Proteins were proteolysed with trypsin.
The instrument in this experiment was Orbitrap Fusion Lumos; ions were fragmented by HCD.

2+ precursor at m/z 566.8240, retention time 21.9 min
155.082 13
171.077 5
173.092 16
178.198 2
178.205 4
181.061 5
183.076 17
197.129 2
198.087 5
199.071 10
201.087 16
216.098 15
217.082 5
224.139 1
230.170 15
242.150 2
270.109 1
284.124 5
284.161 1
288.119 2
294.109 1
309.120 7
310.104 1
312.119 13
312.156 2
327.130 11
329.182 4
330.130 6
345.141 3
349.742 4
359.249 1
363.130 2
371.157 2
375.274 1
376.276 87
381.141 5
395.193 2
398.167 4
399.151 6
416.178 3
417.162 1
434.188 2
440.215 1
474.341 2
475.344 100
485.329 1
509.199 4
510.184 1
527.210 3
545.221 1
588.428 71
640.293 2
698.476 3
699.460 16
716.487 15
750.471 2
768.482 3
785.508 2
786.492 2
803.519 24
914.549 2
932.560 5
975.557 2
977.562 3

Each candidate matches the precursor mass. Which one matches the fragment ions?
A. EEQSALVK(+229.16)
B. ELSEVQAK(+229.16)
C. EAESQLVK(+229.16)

Option C. Ion types: b and y; matched: 4 for A, 1 for B and 10 for C.

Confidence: 99%
Ion assignments: y(1) = 376.276, y(2) = 475.344, y(3) = 588.428, y(4) = 716.487, y(5) = 803.519, y(6) = 932.560, b(2) = 201.087, b(3) = 330.130, b(4) = 417.162, b(5) = 545.221, y(1)-17 = 359.249, y(4)-18 = 698.476, y(4)-17 = 699.460, y(5)-18 = 785.508, y(5)-17 = 786.492, y(6)-18 = 914.549, b(2)-18 = 183.076, b(3)-18 = 312.119, b(4)-18 = 399.151, b(5)-18 = 527.210, b(6)-18 = 640.293, a(2) = 173.092, int. SQ-18 = 198.087, int. ES-18 = 199.071, int. SQ = 216.098, int. ES = 217.082, int. QL = 242.150, int. AES-18 = 270.109, int. AES = 288.119, int. ESQ-18 = 327.130, int. SQL = 329.182, int. ESQ = 345.141, int. AESQ = 416.178, tag ion = 230.170